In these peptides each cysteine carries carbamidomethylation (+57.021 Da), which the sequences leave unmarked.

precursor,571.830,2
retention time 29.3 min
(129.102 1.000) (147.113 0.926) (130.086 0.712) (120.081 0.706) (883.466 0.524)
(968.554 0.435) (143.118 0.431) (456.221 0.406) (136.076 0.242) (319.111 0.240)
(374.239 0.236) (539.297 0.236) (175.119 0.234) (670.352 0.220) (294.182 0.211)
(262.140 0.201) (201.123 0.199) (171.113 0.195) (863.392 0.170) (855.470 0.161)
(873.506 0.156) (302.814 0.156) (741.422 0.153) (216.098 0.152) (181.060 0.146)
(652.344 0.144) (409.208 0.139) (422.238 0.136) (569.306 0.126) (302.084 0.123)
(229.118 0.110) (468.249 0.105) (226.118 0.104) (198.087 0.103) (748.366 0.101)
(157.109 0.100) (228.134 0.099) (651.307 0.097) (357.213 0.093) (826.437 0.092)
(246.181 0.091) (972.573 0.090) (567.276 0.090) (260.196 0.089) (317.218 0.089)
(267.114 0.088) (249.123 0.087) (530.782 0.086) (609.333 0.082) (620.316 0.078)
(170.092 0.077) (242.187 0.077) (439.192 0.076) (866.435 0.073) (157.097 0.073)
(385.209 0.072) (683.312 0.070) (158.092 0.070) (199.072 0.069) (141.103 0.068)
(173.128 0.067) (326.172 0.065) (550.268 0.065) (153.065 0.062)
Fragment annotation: 129.10 y1-H2O, 130.09 y1-NH3, 147.11 y1, 228.13 int. GGI, 242.19 y2-H2O, 260.20 y2, 317.22 y3, 326.17 int. PDI, 357.21 y4-NH3, 374.24 y4, 385.21 b7++, 439.19 b4-NH3, 456.22 b4, 569.31 b5, 652.34 b6-H2O, 670.35 b6, 826.44 b8, 855.47 a9, 866.44 b9-NH3, 883.47 b9
Likeliest peptide: RSPDITVGGIK
Probability: 99%
Monoisotopic mass: 1141.6455 Da | Explained intensity: 44% | Bonds covered: 7 of 10 | Protein's organism: Proteus mirabilis

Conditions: The study covers Candida albicans and Proteus mirabilis HI4320. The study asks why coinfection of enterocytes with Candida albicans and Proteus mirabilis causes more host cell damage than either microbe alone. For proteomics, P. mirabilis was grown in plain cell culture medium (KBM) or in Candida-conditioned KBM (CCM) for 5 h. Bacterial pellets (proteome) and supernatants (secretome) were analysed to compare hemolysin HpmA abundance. Proteins were subjected to digestion with trypsin. The instrument was Q Exactive HF.